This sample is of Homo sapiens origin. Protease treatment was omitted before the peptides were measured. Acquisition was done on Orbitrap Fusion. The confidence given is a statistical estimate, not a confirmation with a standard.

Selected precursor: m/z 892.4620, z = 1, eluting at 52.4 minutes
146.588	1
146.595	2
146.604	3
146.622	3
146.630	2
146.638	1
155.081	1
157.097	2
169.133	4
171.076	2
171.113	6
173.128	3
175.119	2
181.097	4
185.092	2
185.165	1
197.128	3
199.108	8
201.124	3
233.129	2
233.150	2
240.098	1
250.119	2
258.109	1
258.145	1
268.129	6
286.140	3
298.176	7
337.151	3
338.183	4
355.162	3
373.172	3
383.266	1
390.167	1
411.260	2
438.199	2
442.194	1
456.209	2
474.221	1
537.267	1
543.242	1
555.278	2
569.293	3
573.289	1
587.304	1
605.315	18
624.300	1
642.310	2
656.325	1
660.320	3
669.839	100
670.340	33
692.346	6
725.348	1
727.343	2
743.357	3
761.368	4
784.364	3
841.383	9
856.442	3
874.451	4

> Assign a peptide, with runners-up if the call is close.
SLSPTSSTL
Confidence in the match: 0.98
Alternatives: none found

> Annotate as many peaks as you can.
605.315: y6
692.346: y7
761.368: b8
874.451: prec-18
660.320: b7
743.357: b8-18
173.128: a2
201.124: b2
555.278: b6-18
642.310: b7-18
233.150: y2
573.289: b6
587.304: y6-18

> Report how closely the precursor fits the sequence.
The error is -0.2 ppm, given a calculated m/z of 892.4622.

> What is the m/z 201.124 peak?
The peak at m/z 201.124 is the ion b2, which here means the first 2 residues (SL), charge 1+.

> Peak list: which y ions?
y2, y6 and y7.